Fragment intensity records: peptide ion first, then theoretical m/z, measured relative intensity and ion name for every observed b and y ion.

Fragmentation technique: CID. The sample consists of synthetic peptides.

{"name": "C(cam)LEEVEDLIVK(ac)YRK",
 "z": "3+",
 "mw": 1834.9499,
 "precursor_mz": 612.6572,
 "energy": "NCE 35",
 "peak_list": [[274.122,0.060,"b2"],[368.229,0.010,"y5 2+"],[403.165,0.040,"b3"],[424.771,0.010,"y6 2+"],[466.277,0.010,"y3"],[481.313,0.040,"y7 2+"],[532.207,0.020,"b4"],[538.827,0.020,"y8 2+"],[603.348,0.160,"y9 2+"],[636.383,0.010,"y4"],[652.882,0.130,"y10 2+"],[717.404,0.240,"y11 2+"],[735.451,0.030,"y5"],[781.925,1.000,"y12 2+"],[838.467,0.060,"y13 2+"],[875.345,0.060,"b7"],[988.429,0.010,"b8"]]}

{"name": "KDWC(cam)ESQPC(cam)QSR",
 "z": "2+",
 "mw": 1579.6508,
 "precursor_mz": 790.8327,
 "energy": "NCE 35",
 "peak_list": [[244.129,0.020,"b2"],[262.151,0.020,"y2"],[390.210,0.020,"y3"],[430.208,0.030,"b3"],[550.240,0.030,"y4"],[590.239,0.020,"b4"],[647.293,1.000,"y5"],[660.261,0.020,"b10 2+"],[669.272,0.040,"y10 2+"],[703.777,0.010,"b11 2+"],[719.282,0.080,"b5"],[726.785,0.010,"y11 2+"],[775.352,0.130,"y6"],[806.314,0.040,"b6"],[862.384,0.340,"y7"],[934.372,0.260,"b7"],[991.426,0.200,"y8"],[1031.425,0.010,"b8"],[1151.457,0.180,"y9"],[1191.456,0.020,"b9"],[1319.514,0.030,"b10"],[1337.536,0.170,"y10"],[1406.546,0.020,"b11"],[1452.563,0.150,"y11"]]}

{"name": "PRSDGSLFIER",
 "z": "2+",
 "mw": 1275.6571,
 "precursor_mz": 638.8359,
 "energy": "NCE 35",
 "peak_list": [[254.161,0.130,"b2"],[304.162,0.020,"y2"],[341.193,0.030,"b3"],[357.182,0.010,"b7 2+"],[417.246,0.040,"y3"],[430.717,0.020,"b8 2+"],[456.220,0.760,"b4"],[468.743,0.020,"y8 2+"],[513.242,0.010,"b5"],[551.780,0.030,"b10 2+"],[564.314,0.070,"y4"],[590.309,0.130,"y10 2+"],[600.274,0.040,"b6"],[677.398,0.050,"y5"],[713.358,0.100,"b7"],[764.430,0.030,"y6"],[821.452,1.000,"y7"],[860.426,0.200,"b8"],[936.479,0.100,"y8"],[973.510,0.160,"b9"],[1023.511,0.410,"y9"],[1102.553,0.450,"b10"]]}

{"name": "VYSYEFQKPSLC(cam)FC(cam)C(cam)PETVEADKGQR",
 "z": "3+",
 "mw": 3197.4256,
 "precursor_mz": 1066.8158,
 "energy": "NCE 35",
 "peak_list": [[350.171,0.020,"b3"],[360.199,0.060,"y3"],[488.294,0.550,"y4"],[502.262,0.060,"y9 2+"],[513.234,0.010,"b4"],[566.783,0.020,"y10 2+"],[603.321,0.070,"y5"],[615.295,0.230,"b10 2+"],[642.277,0.040,"b5"],[671.838,0.020,"b11 2+"],[674.358,0.210,"y6"],[695.325,0.140,"y12 2+"],[775.340,0.090,"y13 2+"],[789.345,0.070,"b6"],[803.401,0.400,"y7"],[825.387,0.020,"b13 2+"],[848.875,0.140,"y14 2+"],[902.469,0.250,"y8"],[905.402,0.020,"b14 2+"],[917.404,0.160,"b7"],[928.890,0.250,"y15 2+"],[985.418,0.120,"b15 2+"],[1003.517,0.330,"y9"],[1028.948,0.100,"y17 2+"],[1033.944,0.220,"b16 2+"],[1045.499,0.160,"b8"],[1077.474,0.640,"y18 2+"],[1098.465,0.020,"b17 2+"],[1132.559,0.190,"y10"],[1141.522,0.610,"y19 2+"],[1142.552,0.410,"b9"],[1198.523,0.050,"b19 2+"],[1205.551,0.110,"y20 2+"],[1229.612,1.000,"y11"],[1263.045,0.020,"b20 2+"],[1279.085,0.580,"y21 2+"],[1298.563,0.010,"b21 2+"],[1342.668,0.100,"b11"],[1343.607,0.330,"y22 2+"],[1356.077,0.020,"b22 2+"],[1389.643,0.250,"y12"],[1420.124,0.020,"b23 2+"],[1425.138,0.160,"y23 2+"],[1468.654,0.440,"y24 2+"],[1502.698,0.060,"b12"],[1512.664,0.050,"b25 2+"],[1549.673,0.120,"y13"],[1550.186,0.120,"y25 2+"],[1649.767,0.050,"b13"],[1696.742,0.060,"y14"],[1809.797,0.060,"b14"],[1856.772,0.010,"y15"],[1969.856,0.090,"y16"]]}

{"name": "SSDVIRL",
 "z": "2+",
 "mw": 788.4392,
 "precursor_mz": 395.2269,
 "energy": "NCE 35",
 "peak_list": [[132.102,0.050,"y1"],[175.071,0.340,"b2"],[288.203,0.260,"y2"],[290.098,0.260,"b3"],[308.195,0.030,"y5 2+"],[329.680,0.170,"b6 2+"],[351.711,0.040,"y6 2+"],[389.167,0.130,"b4"],[401.287,0.640,"y3"],[500.355,0.320,"y4"],[502.251,0.090,"b5"],[615.382,1.000,"y5"],[658.352,0.170,"b6"],[702.414,0.030,"y6"]]}

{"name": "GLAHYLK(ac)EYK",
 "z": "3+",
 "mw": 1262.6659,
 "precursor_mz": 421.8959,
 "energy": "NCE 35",
 "peak_list": [[147.113,0.020,"y1"],[171.113,0.040,"b2"],[242.150,0.010,"b3"],[305.166,0.030,"y4 2+"],[310.176,0.070,"y2"],[328.182,0.070,"b6 2+"],[379.209,0.020,"b4"],[413.235,0.170,"b7 2+"],[439.219,0.050,"y3"],[443.239,0.020,"y6 2+"],[477.756,0.030,"b8 2+"],[511.769,0.040,"y7 2+"],[542.272,0.020,"b5"],[547.287,1.000,"y8 2+"],[559.287,0.040,"b9 2+"],[603.830,0.020,"y9 2+"],[609.324,0.120,"y4"],[655.356,0.020,"b6"],[885.472,0.010,"y6"]]}

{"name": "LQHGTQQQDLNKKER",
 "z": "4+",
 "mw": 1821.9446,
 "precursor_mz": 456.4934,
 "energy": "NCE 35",
 "peak_list": [[175.119,0.010,"y1"],[225.470,0.010,"y5 3+"],[242.150,0.020,"b2"],[269.143,0.020,"b5 2+"],[301.507,0.040,"y7 3+"],[304.162,0.010,"y2"],[333.172,0.030,"b6 2+"],[337.701,0.050,"y5 2+"],[379.209,0.060,"b3"],[386.879,0.020,"y9 3+"],[394.243,1.000,"y6 2+"],[397.201,0.030,"b7 2+"],[429.565,0.020,"y10 3+"],[436.230,0.020,"b4"],[482.255,0.010,"y12 3+"],[507.271,0.130,"b13 3+"],[515.786,0.170,"y8 2+"],[518.744,0.270,"b9 2+"],[527.941,0.080,"y13 3+"],[537.278,0.030,"b5"],[550.285,0.010,"b14 3+"],[560.352,0.020,"y4"],[570.627,0.080,"y14 3+"],[579.815,0.120,"y9 2+"],[643.844,0.030,"y10 2+"],[665.337,0.030,"b6"],[674.394,0.010,"y5"],[793.395,0.010,"b7"]]}

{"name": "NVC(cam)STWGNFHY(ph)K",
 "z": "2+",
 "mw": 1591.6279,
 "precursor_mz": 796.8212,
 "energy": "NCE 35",
 "peak_list": [[374.149,0.140,"b3"],[390.142,0.180,"y2"],[423.171,0.020,"y6 2+"],[461.181,0.030,"b4"],[516.210,0.030,"y7 2+"],[527.201,0.170,"y3"],[562.229,0.020,"b5"],[566.734,0.060,"y8 2+"],[602.254,0.020,"b10 2+"],[610.250,0.060,"y9 2+"],[674.270,0.150,"y4"],[690.266,0.820,"y10 2+"],[723.768,0.070,"b11 2+"],[739.800,0.230,"y11 2+"],[748.308,0.110,"b6"],[788.313,1.000,"y5"],[805.330,0.020,"b7"],[845.334,0.550,"y6"],[919.373,0.030,"b8"],[1031.413,0.380,"y7"],[1066.441,0.050,"b9"],[1132.461,0.210,"y8"],[1203.500,0.140,"b10"],[1219.493,0.350,"y9"],[1379.524,0.150,"y10"],[1446.530,0.060,"b11"]]}

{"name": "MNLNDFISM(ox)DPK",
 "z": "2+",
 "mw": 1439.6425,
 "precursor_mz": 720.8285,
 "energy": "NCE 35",
 "peak_list": [[244.166,0.240,"y2"],[246.091,0.120,"b2"],[359.193,0.180,"y3"],[473.218,0.080,"b4"],[506.228,0.100,"y4"],[588.245,0.170,"b5"],[593.260,1.000,"y5"],[598.287,0.200,"y10 2+"],[655.308,0.120,"y11 2+"],[706.344,0.490,"y6"],[735.313,0.060,"b6"],[848.397,0.220,"b7"],[853.412,0.400,"y7"],[935.429,0.040,"b8"],[968.439,0.440,"y8"],[1082.482,0.580,"y9"],[1195.566,0.290,"y10"],[1197.491,0.510,"b10"],[1294.544,0.010,"b11"],[1309.609,0.030,"y11"]]}

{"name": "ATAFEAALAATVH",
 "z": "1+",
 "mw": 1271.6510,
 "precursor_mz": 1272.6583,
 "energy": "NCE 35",
 "peak_list": [[391.198,0.010,"b4"],[427.230,0.040,"y4"],[498.267,0.100,"y5"],[520.240,0.030,"b5"],[591.277,0.060,"b6"],[611.351,0.100,"y6"],[662.314,0.200,"b7"],[682.388,0.070,"y7"],[753.425,0.080,"y8"],[775.398,0.480,"b8"],[846.436,1.000,"b9"],[882.468,0.040,"y9"],[917.473,0.480,"b10"],[1018.520,0.160,"b11"],[1029.536,0.090,"y10"],[1100.573,0.120,"y11"],[1117.589,0.090,"b12"]]}